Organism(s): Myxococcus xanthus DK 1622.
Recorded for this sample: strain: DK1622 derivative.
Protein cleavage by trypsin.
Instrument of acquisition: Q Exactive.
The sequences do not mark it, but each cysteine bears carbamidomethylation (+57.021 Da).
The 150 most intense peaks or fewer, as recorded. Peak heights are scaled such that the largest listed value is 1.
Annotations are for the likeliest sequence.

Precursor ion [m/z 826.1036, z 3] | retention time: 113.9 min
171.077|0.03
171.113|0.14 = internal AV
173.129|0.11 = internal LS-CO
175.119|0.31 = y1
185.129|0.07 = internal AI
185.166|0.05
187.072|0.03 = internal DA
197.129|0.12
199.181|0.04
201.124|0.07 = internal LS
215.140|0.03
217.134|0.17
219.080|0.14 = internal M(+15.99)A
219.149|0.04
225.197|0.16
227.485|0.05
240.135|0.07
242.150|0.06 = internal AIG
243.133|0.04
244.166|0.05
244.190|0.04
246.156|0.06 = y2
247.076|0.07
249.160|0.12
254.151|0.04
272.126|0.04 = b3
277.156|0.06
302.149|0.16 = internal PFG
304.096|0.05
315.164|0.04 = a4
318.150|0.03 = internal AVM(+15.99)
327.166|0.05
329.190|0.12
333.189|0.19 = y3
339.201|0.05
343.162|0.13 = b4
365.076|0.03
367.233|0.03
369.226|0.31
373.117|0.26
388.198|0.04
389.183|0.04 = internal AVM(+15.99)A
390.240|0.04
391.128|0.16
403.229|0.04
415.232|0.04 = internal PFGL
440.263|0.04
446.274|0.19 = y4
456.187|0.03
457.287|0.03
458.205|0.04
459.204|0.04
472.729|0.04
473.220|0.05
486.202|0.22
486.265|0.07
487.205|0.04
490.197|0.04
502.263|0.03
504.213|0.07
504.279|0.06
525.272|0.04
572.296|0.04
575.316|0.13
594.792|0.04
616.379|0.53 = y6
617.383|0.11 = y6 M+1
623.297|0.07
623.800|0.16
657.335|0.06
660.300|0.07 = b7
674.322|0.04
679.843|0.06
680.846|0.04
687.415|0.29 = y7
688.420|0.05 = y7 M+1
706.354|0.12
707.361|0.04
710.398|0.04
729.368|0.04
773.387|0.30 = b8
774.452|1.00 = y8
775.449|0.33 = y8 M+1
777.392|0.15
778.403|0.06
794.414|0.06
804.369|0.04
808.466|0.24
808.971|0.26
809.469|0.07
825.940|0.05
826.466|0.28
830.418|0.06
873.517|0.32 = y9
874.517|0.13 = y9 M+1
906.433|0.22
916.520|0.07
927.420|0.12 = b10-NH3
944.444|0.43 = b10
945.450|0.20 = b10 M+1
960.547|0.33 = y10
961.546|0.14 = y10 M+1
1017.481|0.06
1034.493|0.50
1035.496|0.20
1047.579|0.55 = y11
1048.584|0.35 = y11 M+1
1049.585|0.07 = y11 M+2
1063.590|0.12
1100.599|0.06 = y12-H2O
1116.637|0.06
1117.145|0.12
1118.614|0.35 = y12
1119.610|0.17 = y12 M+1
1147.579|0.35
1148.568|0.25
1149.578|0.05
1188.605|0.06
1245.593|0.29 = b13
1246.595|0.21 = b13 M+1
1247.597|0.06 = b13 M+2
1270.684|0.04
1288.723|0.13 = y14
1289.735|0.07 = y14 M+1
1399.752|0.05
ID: VGDAVM(+15.99)AIGNPFGLASSVSAGILSAR
ID confidence: high
Molecular formula: C107H178N30O35S
Calculated monoisotopic mass: 2475.2792 Da
Precursor mass error: +4.0 ppm
Share of listed intensity explained: 53%
Bonds covered: 18 of 25
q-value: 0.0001
Protein: Protease DO family protein (MXAN_0934, Q1DDS8)
Residues: 202-227
Taxon: Myxococcus xanthus
Measured neutral mass: 2475.289 Da